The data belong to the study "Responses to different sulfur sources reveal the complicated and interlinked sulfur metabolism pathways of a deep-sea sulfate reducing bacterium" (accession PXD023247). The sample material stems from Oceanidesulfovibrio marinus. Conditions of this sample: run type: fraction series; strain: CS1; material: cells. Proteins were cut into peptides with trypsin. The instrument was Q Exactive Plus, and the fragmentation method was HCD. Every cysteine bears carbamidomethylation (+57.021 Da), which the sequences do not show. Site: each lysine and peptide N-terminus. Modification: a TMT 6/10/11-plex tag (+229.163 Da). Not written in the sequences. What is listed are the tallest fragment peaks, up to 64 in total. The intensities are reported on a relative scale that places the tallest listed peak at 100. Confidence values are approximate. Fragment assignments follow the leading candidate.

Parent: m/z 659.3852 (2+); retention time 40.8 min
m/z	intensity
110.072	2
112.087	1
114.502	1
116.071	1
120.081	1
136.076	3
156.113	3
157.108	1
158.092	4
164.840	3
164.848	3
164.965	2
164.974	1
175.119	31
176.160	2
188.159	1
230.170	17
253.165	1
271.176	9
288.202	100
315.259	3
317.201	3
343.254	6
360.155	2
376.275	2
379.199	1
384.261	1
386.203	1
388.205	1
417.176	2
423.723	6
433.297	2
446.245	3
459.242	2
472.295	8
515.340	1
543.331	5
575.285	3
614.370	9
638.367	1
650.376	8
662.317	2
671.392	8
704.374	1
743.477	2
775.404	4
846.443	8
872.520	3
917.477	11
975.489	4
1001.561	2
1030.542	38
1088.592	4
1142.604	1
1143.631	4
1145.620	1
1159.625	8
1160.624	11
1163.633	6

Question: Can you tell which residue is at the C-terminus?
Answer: Arginine, symbol R.

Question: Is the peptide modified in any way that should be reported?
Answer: No modification to report.

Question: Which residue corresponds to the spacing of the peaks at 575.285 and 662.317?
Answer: Subtraction gives 87.032, which matches the residue mass of serine (S) (87.032).

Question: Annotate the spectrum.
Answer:
y2 288.20
y1 175.12
intact tag 230.17
b7 917.48
y2-17 271.18
b6 846.44
precursor-18^2 650.38
b5 775.40
y1-17 158.09
b2 446.25
b1 317.20
b3 575.29
y8 872.52
y7 743.48
b4 662.32
y9 1001.56
imm. R-17 112.09
y3-17 384.26
y1-18 157.11

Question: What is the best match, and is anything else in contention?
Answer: SEESLAAILR, very strong

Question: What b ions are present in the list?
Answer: b1, b2, b3, b4, b5, b6 and b7.